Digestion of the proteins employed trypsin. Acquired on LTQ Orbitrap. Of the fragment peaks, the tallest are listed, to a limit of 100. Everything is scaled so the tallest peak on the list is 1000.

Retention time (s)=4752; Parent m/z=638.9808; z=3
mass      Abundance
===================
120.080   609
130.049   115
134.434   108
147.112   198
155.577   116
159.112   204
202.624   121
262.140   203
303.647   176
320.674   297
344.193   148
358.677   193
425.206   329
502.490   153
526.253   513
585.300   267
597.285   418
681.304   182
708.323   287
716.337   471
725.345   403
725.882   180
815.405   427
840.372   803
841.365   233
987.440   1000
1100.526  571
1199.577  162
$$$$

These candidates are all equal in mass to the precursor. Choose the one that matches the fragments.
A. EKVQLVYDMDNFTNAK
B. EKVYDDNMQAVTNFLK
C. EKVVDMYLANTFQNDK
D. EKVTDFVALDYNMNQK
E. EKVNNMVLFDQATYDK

Answer: E, EKVNNMVLFDQATYDK.

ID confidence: 0.99
Labelled peaks: 120.080 is immonium F, 147.112 is y1, 262.140 is y2, 358.677 is b6²⁺, 425.206 is y3, 526.253 is y4, 585.300 is b5, 597.285 is y5, 708.323 is y6-NH3, 716.337 is b6, 725.345 is y6, 815.405 is b7, 840.372 is y7, 987.440 is y8, 1100.526 is y9, 1199.577 is y10